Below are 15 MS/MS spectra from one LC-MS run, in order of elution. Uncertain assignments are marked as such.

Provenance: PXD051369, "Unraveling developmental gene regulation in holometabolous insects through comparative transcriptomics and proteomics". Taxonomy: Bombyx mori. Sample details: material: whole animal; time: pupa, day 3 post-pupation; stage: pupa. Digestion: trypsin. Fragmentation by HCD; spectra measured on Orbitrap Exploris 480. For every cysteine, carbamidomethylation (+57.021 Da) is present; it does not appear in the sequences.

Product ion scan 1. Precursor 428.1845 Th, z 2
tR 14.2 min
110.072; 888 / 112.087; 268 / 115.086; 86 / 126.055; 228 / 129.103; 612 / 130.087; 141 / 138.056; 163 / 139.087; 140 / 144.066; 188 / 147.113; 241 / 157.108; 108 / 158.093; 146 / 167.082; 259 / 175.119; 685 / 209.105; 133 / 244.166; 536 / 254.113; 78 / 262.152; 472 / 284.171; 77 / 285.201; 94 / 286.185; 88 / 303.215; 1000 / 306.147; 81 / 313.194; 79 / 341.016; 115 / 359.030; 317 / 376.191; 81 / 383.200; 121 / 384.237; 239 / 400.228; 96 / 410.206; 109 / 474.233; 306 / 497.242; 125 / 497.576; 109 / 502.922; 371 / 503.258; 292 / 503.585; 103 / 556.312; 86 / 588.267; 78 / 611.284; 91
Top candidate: none found

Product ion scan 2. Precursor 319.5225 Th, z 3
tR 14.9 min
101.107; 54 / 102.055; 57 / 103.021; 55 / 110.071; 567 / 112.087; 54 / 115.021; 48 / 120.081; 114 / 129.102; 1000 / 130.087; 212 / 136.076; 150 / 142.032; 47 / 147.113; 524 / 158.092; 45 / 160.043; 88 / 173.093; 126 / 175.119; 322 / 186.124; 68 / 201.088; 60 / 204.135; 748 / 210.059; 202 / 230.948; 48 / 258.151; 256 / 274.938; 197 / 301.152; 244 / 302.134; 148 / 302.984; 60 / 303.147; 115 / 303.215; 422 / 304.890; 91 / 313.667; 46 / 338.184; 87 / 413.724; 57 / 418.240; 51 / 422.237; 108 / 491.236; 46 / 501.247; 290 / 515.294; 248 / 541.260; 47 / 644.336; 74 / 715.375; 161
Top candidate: IKAEPDKR
Probability correct: 0.99
Calculated mass: 955.5451 Da | Share of listed intensity explained: 27% | Cleavages seen: 7 of 7 | Species: Bombyx mori | Residues whose order the peaks leave open: none
Peak labels: K immonium = 101.107, E immonium = 102.055, R-NH3 immonium = 112.087, y1-NH3 = 158.092, y1 = 175.119, y4++ = 258.151, y2 = 303.215, y5-H2O++ = 313.667, y7-NH3++ = 413.724, y3 = 418.240, y7++ = 422.237, y4 = 515.294, y5 = 644.336, y6 = 715.375

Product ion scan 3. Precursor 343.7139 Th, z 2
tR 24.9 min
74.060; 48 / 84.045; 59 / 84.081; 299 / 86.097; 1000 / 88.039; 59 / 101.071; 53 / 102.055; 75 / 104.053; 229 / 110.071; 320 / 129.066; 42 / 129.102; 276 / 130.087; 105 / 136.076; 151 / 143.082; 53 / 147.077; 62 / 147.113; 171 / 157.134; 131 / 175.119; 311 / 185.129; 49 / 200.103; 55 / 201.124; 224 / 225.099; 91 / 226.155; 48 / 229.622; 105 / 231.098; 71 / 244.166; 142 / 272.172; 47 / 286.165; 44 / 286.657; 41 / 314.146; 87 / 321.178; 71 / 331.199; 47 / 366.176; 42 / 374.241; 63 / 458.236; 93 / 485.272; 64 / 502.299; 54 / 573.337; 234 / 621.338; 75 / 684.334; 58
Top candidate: LAGGLQK
Probability correct: 0.50
Alternatives: LAAGNLK, probability 0.10
More than one peptide fits the precursor and some of the fragments.
Peak labels for the leading candidate: Q-NH3 immonium = 84.045, K-NH3 immonium = 84.081, L/I immonium = 86.097, Q immonium = 101.071, y1-H2O = 129.102, y1-NH3 = 130.087, y1 = 147.113, a2 = 157.134, b2 = 185.129, y5-NH3 = 485.272, y5 = 502.299, y6 = 573.337

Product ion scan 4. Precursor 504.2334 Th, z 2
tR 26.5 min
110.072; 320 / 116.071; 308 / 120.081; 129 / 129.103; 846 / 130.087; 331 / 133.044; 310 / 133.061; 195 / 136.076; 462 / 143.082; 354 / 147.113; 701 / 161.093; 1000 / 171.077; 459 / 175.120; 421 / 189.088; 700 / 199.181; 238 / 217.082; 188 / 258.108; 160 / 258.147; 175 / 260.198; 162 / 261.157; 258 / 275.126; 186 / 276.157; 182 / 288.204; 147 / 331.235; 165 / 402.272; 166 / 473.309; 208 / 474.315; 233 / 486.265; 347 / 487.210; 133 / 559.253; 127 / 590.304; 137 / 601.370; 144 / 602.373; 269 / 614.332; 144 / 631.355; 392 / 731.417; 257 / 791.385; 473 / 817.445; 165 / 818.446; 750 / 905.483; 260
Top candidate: none found
A peptide near this m/z would explain some peaks: TSSEQAAAIK (2+, m/z 503.27): y1 = 147.113, b2 = 189.088, y2 = 260.198, y3 = 331.235, y4 = 402.272, y5 = 473.309, y6 = 601.370, y8 = 817.445

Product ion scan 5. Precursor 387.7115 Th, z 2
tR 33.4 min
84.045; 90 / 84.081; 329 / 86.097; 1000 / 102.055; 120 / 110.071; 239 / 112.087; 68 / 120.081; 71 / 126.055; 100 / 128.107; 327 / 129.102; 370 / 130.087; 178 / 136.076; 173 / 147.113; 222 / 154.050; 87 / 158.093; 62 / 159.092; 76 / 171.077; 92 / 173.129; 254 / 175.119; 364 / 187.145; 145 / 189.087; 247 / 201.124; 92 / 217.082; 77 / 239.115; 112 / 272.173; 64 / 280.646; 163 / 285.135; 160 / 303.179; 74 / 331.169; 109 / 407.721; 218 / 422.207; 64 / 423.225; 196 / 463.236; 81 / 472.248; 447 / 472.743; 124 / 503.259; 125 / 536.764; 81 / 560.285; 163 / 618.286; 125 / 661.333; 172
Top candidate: ITGQMPK
Probability correct: 0.65
Peak labels: Q-NH3 immonium = 84.045, K-NH3 immonium = 84.081, L/I immonium = 86.097, y1-H2O = 129.102, y1-NH3 = 130.087, y1 = 147.113, a2 = 187.145, y5++ = 280.646, y6++ = 331.169, y4 = 503.259, y5 = 560.285, y6 = 661.333

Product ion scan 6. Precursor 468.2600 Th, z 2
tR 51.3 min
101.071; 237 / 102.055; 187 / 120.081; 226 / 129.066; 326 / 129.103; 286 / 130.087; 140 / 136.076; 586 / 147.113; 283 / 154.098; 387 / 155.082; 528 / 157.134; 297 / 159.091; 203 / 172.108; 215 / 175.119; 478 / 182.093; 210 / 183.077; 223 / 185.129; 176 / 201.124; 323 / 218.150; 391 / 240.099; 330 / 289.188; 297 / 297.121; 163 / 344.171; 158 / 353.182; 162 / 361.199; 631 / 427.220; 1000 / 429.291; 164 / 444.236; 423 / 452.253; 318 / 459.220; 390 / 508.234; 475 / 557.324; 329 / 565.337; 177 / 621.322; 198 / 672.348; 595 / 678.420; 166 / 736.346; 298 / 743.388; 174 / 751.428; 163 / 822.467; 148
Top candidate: EQLLYAAK
Probability correct: 0.90
Calculated mass: 934.5124 Da | Share of listed intensity explained: 31% | Cleavages seen: 6 of 7 | Species: Bombyx mori | Residues whose order the peaks leave open: E1-Q2
Peak labels: Q immonium = 101.071, a1 = 102.055, y1-H2O = 129.103, y1-NH3 = 130.087, Y immonium = 136.076, y1 = 147.113, y2-NH3 = 201.124, y2 = 218.150, b2-H2O = 240.099, y3 = 289.188, b3-H2O = 353.182, y4 = 452.253, y5 = 565.337, y6 = 678.420

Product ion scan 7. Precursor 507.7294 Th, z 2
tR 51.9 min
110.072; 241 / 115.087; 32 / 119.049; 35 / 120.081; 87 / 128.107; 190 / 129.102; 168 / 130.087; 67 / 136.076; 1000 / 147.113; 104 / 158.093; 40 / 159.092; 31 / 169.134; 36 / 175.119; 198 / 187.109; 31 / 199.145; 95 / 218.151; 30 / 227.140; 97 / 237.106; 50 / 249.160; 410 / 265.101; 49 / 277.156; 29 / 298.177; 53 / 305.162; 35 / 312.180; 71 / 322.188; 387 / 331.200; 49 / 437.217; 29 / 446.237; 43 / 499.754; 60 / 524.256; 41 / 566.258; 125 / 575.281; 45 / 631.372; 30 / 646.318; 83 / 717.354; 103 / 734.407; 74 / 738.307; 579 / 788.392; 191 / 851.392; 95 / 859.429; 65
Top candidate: YIGDEDFR
Probability correct: 0.95
Calculated mass: 1013.4454 Da | Share of listed intensity explained: 58% | Cleavages seen: 6 of 7 | Species: Bombyx mori | Residues whose order the peaks leave open: G3-D4
Peak labels: F immonium = 120.081, Y immonium = 136.076, y1-NH3 = 158.093, y1 = 175.119, a2 = 249.160, b2 = 277.156, y2-NH3 = 305.162, y2 = 322.188, y3 = 437.217, y4 = 566.258, y6 = 738.307, y7 = 851.392

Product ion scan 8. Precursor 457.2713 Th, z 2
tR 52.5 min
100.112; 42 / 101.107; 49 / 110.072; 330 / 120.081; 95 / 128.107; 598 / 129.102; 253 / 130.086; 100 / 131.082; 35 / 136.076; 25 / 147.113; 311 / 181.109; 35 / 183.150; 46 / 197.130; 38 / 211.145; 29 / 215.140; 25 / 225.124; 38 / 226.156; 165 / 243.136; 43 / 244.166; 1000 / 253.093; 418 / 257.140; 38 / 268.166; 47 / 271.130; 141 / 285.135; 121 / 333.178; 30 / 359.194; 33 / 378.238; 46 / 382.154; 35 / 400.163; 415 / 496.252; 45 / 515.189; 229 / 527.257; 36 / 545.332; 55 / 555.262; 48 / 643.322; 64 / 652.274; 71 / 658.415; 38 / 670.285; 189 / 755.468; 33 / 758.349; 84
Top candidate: ASPLLVGEK
Probability correct: 0.90
Calculated mass: 912.5280 Da | Share of listed intensity explained: 17% | Cleavages seen: 5 of 8 | Species: Bombyx mori | Residues whose order the peaks leave open: A1-S2, L5-V6, G7-E8
Peak labels: K immonium = 101.107, y1-H2O = 129.102, y1-NH3 = 130.086, a2 = 131.082, y1 = 147.113, y3 = 333.178, y7++ = 378.238, y5 = 545.332, y6 = 658.415, y7 = 755.468

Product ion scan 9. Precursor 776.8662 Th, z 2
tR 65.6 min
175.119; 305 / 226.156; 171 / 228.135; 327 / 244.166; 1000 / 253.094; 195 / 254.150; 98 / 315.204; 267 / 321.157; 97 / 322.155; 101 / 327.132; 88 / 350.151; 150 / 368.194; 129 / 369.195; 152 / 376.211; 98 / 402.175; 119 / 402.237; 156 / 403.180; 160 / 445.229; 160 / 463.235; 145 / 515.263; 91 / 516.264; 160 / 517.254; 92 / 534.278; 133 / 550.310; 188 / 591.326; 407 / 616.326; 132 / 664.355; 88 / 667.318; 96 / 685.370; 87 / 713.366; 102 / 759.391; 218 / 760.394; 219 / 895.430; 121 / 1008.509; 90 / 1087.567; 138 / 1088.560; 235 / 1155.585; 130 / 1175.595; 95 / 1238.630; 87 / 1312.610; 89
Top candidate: FACSPTSSVPCAIR
Probability correct: 0.75
Peak labels: y1 = 175.119, y8++ = 445.229, y5 = 616.326, y10 = 1087.567
Looks chimeric with: DHM(+15.99)FLLDSGGQYR (2+, m/z 777.85): b2 = 253.094, y6 = 667.318, y8 = 895.430, y9 = 1008.509, y10 = 1155.585

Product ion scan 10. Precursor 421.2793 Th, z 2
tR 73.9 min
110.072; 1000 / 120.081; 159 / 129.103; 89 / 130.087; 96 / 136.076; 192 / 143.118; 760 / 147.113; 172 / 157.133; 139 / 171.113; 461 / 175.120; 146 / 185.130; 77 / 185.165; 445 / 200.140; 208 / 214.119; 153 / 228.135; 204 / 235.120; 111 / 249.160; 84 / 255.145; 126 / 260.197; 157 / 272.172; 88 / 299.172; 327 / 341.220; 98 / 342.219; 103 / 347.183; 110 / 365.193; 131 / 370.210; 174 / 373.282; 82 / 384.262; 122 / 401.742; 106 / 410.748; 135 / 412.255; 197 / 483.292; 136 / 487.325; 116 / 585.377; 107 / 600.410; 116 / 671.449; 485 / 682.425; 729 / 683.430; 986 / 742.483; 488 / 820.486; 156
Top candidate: VAALNILK
Probability correct: 0.99
Calculated mass: 840.5433 Da | Share of listed intensity explained: 39% | Cleavages seen: 7 of 7 | Residues whose order the peaks leave open: none
Peak labels: y1-H2O = 129.103, y1-NH3 = 130.087, a2 = 143.118, y1 = 147.113, b2 = 171.113, y2 = 260.197, internal ALN = 299.172, internal LNI = 341.220, internal AALN = 370.210, y3 = 373.282, internal ALNI = 412.255, y4 = 487.325, y5 = 600.410, y6 = 671.449, y7 = 742.483

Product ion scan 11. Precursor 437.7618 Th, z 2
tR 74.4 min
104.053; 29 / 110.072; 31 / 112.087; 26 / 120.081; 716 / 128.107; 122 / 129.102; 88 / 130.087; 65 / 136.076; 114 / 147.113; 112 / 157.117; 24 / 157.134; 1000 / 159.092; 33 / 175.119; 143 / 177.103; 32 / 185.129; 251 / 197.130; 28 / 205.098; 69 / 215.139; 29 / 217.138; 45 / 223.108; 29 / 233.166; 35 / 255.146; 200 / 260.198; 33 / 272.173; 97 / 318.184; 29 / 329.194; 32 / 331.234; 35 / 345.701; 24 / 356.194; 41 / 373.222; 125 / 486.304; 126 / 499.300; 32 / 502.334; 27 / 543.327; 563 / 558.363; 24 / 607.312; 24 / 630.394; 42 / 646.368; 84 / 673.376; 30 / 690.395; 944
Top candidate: AIFGITPR
Probability correct: 0.95
Calculated mass: 873.5072 Da | Share of listed intensity explained: 80% | Cleavages seen: 6 of 7 | Species: Bombyx mori | Residues whose order the peaks leave open: A1-I2
Peak labels: R-NH3 immonium = 112.087, F immonium = 120.081, a2 = 157.134, y1 = 175.119, internal FG-CO = 177.103, b2 = 185.129, internal IT-H2O = 197.130, internal FG = 205.098, internal IT = 215.139, y2-NH3 = 255.146, y2 = 272.173, internal IFG = 318.184, y6++ = 345.701, y3-NH3 = 356.194, y3 = 373.222, y4 = 486.304, y5 = 543.327, y6 = 690.395

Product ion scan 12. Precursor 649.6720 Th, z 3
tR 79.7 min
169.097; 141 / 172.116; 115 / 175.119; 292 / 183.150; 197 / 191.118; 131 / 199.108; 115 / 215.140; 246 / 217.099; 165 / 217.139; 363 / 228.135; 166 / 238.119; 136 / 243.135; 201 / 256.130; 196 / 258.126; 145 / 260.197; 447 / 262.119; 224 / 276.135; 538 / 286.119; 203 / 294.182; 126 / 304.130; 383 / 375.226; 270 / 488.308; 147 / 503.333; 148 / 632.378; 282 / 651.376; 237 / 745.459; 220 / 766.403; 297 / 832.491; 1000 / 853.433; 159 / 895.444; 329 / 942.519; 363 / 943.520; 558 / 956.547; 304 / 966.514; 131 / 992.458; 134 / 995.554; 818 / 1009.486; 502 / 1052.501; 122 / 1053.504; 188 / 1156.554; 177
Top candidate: LEVDKQHMLETSELFK
Probability correct: 0.65
Peak labels: a2 = 215.140, b2 = 243.135, y2 = 294.182, y7 = 853.433, y8 = 966.514
Looks chimeric with: AAFNEDYIDIK (2+, m/z 649.81): y2 = 260.197, y3 = 375.226, y4 = 488.308, y5 = 651.376, y6 = 766.403, y7 = 895.444, y8 = 1009.486, y9 = 1156.554

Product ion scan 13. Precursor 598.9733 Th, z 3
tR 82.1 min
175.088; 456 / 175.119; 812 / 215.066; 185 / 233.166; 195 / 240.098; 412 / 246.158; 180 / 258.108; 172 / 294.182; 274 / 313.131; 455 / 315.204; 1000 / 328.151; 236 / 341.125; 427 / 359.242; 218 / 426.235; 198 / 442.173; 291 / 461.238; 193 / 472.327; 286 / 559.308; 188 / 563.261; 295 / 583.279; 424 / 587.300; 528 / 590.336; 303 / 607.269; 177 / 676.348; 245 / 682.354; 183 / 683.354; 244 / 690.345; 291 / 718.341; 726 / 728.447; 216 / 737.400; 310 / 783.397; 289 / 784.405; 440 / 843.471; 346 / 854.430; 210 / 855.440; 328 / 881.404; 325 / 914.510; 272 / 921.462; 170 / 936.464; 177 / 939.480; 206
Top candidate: no reliable match

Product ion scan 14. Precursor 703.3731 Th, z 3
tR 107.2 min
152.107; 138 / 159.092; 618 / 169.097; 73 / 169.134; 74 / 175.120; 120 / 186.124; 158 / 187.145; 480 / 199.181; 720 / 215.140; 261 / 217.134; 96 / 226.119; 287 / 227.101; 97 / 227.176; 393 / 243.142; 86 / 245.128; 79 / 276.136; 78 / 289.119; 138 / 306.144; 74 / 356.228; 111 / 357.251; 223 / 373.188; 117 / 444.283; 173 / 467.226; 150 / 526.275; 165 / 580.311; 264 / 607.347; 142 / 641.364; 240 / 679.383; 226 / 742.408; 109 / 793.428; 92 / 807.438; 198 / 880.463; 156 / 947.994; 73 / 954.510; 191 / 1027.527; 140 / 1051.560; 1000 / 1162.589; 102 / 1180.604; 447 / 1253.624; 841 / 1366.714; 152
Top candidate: no reliable match

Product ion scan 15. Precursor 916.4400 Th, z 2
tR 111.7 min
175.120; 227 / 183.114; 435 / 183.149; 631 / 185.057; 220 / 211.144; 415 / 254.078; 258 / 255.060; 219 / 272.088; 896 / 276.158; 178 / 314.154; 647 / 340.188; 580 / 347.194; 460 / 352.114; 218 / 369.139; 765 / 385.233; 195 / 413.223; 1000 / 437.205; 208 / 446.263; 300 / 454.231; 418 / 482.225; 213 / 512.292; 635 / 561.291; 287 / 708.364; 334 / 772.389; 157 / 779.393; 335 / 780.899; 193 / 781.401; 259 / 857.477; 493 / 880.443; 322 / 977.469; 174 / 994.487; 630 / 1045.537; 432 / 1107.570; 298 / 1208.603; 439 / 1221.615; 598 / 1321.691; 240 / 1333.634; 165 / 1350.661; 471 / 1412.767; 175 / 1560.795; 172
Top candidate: no confident match